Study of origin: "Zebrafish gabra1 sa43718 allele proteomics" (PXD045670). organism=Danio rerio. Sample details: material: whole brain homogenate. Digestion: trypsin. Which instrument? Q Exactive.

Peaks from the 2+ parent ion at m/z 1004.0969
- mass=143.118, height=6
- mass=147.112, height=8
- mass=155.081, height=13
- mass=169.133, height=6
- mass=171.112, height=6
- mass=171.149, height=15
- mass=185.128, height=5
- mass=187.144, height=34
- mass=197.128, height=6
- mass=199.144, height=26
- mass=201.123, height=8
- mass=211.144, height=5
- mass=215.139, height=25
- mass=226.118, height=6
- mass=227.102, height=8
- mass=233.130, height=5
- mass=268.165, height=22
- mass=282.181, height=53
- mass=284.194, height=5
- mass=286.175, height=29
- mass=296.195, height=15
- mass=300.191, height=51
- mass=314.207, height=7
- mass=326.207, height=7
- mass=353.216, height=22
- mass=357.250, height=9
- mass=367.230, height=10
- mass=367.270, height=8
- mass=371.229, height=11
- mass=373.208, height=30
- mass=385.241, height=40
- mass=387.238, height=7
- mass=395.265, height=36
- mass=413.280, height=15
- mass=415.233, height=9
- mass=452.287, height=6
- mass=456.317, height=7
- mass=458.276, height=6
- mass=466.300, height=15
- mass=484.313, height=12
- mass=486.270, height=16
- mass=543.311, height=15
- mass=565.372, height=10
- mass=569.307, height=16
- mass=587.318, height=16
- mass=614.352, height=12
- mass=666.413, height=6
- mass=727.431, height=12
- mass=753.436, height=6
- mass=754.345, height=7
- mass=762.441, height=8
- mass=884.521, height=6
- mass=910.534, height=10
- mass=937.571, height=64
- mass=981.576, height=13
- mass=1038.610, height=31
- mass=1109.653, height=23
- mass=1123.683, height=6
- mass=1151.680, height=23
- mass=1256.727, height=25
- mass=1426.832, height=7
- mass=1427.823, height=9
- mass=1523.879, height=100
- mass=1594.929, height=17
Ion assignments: 143.118: internal GL-CO; 147.112: y1; 155.081: internal PG; 171.112: internal GL; 171.149: a2; 185.128: internal IA; 187.144: internal TI-CO; 197.128: internal TI-H2O; 199.144: b2; 201.123: internal VT; 211.144: internal PL; 215.139: internal TI; 226.118: internal APG; 227.102: internal PE; 268.165: internal PGL; 282.181: b3-H2O; 286.175: internal TIA; 296.195: internal VTI-H2O; 300.191: b3; 314.207: internal VTI; 373.208: y3; 385.241: internal VTIA; 395.265: b4-H2O; 413.280: b4; 415.233: internal PGLF; 452.287: internal PLLAG; 456.317: a5; 466.300: b5-H2O; 484.313: b5; 486.270: internal PGLFA; 543.311: y5; 565.372: internal PLLAGL; 587.318: internal PGLFAT; 614.352: y6; 727.431: y7; 753.436: y15-H2O++; 762.441: y15++; 937.571: y9; 1038.610: y10; 1109.653: y11; 1256.727: y12; 1426.832: y14; 1523.879: y15; 1594.929: y16
Potential peptides:
* VVTIAPGLFATPLLAGLPEK	99%
PTMs: none
Elemental formula: C96H159N21O25
Theoretical neutral mass: 2006.1816 Da
Backbone bonds with an ion: 14 of 19
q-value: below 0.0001
Protein: 3-hydroxyacyl-CoA dehydrogenase type-2 (hsd17b10, Q5XJS8)
Species: Danio rerio
Observed mass: 2006.179 Da